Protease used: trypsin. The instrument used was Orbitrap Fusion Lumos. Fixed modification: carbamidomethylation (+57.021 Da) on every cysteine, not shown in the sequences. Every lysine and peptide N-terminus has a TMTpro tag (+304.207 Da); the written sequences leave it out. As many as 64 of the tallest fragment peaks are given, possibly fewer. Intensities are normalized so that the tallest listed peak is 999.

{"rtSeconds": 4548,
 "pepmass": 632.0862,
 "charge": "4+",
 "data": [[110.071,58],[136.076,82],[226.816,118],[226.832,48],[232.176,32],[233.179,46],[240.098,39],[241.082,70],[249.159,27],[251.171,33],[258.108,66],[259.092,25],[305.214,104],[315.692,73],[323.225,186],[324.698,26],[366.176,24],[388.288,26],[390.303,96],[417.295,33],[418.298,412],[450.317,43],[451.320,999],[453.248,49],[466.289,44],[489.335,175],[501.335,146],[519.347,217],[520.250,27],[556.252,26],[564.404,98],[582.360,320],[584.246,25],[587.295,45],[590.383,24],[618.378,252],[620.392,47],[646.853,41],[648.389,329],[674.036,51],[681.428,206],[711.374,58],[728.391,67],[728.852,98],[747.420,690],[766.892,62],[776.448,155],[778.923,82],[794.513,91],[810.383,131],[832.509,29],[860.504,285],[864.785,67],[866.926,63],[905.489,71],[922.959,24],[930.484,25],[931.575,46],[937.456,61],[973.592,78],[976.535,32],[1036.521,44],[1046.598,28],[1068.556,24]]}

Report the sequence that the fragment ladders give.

A precursor at m/z 632.0862 with charge 4+ means a neutral mass of 2524.316 Da.

y series from the C-terminal end, starting value H2O + H+ (19.018):
y1 451.320: +432.302 = K(+304.21)
y2 582.360: +131.040 = M
y3 681.428: +99.068 = V
y4 794.513: +113.085 = L/I
y5 931.575: +137.062 = H
y6 1046.598: +115.023 = D
What is left from the last y ion to MH+: 1478.72 = an unassigned stretch

Starting from a proton (1.007), the b series reads from the N-terminus:
b1 418.298: +417.291 = L/I with the terminal +304.21
b2 519.347: +101.049 = T
b3 648.389: +129.042 = E
b4 776.448: +128.059 = Q
b5 905.489: +129.041 = E
b6 976.535: +71.046 = A

Between the cleavages of b 976.535 and y 1046.598, by the precursor mass: 503.20 = an unassigned stretch

That gives LTEQEA[503.20 Da]DHLVMK; these steps do not settle the rest. Any L could be I.

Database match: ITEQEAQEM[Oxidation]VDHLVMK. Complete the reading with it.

- QEM[Oxidation]V: calculated 503.205, observed 503.20
The peptide's calculated mass is 2524.316 Da.

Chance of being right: 99%
Matched peaks: 451.320: y(1); 582.360: y(2); 681.428: y(3); 794.513: y(4); 931.575: y(5); 466.289: y(5)²⁺; 1046.598: y(6); 646.853: y(8)²⁺; 711.374: y(9)²⁺; 418.298: b(1); 519.347: b(2); 648.389: b(3); 776.448: b(4); 905.489: b(5); 976.535: b(6); 922.959: b(13)²⁺; 766.892: y(10)-NH3²⁺; 866.926: y(12)-NH3²⁺; 501.335: b(2)-H2O; 390.303: a(1); 620.392: a(3); 240.098: int. EQ-H2O; 258.108: int. EQ; 366.176: int. DHL; 110.071: imm(H); 305.214: intact tag